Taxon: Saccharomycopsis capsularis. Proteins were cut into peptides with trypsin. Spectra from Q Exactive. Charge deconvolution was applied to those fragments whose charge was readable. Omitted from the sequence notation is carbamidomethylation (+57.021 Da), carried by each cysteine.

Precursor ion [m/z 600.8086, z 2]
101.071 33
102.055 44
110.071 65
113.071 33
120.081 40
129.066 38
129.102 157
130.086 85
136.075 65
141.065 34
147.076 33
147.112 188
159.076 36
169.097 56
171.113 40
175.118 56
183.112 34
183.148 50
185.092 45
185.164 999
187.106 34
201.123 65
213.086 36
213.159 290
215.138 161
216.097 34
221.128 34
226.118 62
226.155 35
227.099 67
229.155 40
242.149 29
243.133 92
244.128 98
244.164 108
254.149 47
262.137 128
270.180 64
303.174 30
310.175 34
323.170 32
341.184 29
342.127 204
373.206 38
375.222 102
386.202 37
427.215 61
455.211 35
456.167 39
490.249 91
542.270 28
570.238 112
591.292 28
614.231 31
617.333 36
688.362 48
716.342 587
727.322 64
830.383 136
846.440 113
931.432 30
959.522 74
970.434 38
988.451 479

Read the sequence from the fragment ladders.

The 2+ precursor at m/z 600.8086 corresponds to a neutral mass of 1199.603 Da.

y fragments, read from the C-terminus, starting with one water and one proton (19.018):
y1 147.112: +128.094 = K
y2 262.137: +115.025 = D
y3 375.222: +113.085 = L/I
y4 490.249: +115.027 = D
y6 716.342: +226.093 = maybe E + P; order not shown
y7 830.383: +114.041 = N
y8 931.432: +101.049 = T
y9 988.451: +57.019 = G
The gap from the last y ion to the whole peptide (MH+) is 212.16, which corresponds to maybe L/I + V; order not shown

Here is the b series, read from the N-terminus and starting from a proton (1.007):
b2 213.159: +212.152 = maybe L/I + V; order not shown
b3 270.180: +57.021 = G

These steps get as far as (212.152 Da)GTN(226.093 Da)DLDK, leaving the gaps open. L = Leu or Ile.

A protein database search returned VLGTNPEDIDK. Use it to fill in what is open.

VL weighs 212.152, for the gap of 212.152.
PE weighs 226.095, for the gap of 226.093.
The whole peptide comes to 1199.603 Da, against 1199.603 measured.

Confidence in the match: firm, 99%
Marked peaks: E immonium at 102.055, y1-H2O at 129.102, y1-NH3 at 130.086, int GT-H2O at 141.065, y1 at 147.112, int GT at 159.076, int LG at 171.113, a2 at 185.164, b2 at 213.159, int TN at 216.097, int PE at 227.099, y2-H2O at 244.128, y2 at 262.137, b3 at 270.180, int PED at 342.127, y3 at 375.222, int LGTN at 386.202, int PEDI at 455.211, int NPED at 456.167, y4 at 490.249, y10-H2O^2 at 542.270, int PEDID at 570.238, y6 at 716.342, y7 at 830.383, y8 at 931.432, y9-H2O at 970.434, y9 at 988.451